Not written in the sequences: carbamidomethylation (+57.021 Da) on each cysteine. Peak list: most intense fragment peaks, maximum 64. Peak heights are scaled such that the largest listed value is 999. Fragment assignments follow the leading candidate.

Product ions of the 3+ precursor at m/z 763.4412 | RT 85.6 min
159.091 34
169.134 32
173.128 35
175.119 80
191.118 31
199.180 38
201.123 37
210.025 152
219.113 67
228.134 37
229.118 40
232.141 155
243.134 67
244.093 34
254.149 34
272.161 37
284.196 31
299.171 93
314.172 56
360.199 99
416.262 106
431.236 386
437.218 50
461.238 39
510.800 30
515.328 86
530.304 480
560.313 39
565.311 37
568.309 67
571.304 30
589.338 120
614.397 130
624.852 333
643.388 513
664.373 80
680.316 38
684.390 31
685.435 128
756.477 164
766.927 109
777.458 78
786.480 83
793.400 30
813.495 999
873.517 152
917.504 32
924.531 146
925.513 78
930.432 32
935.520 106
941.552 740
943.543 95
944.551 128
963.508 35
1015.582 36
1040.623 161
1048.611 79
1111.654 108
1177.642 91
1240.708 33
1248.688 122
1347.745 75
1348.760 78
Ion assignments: 175.119 y1 | 201.123 a2 | 219.113 b4 2+ | 228.134 internal-VQ | 229.118 b2 | 232.141 y2 | 243.134 internal-LQ(deam) | 272.161 a3 | 284.196 internal-GLL | 299.171 internal-AVQ | 314.172 internal-ALQ(deam) | 360.199 y3 | 431.236 y4 | 437.218 b4 | 530.304 y5 | 565.311 b5 | 589.338 b11 2+ | 624.852 b12 2+ | 643.388 y6 | 664.373 b6 | 756.477 y7 | 766.927 b15 2+ | 777.458 b7 | 813.495 y8 | 917.504 b9-H2O | 924.531 y9-NH3 | 935.520 b9 | 941.552 y9 | 1040.623 y10 | 1048.611 b10 | 1111.654 y11 | 1177.642 b11 | 1240.708 y12 | 1248.688 b12 | 1347.745 b13 | 1348.760 b13 M+1
Top candidate: LDAHKVLSALQ(deam)AVQGLLVAQGR (confidence 0.99)
Modified residues: deamidation on Q11
Elemental formula: C101H174N30O30
Explained intensity: 77%
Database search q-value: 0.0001
Taxon: Homo sapiens
Measured neutral mass: 2287.302 Da
Residues whose order the peaks leave open: L1-D2, A3-H4, S8-A9

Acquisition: Organism of origin: Homo sapiens. Plasma depleted of six abundant proteins (Hu6 affinity cartridge), short SDS-PAGE migration, single band excised, trypsin digestion, label-free LC-MS/MS on Q Exactive HF. Experimental condition: material: depleted plasma; treatment: adalimumab; clinical group: axial spondyloarthritis, responder. Protein cleavage by trypsin. Instrument of acquisition: Q Exactive HF.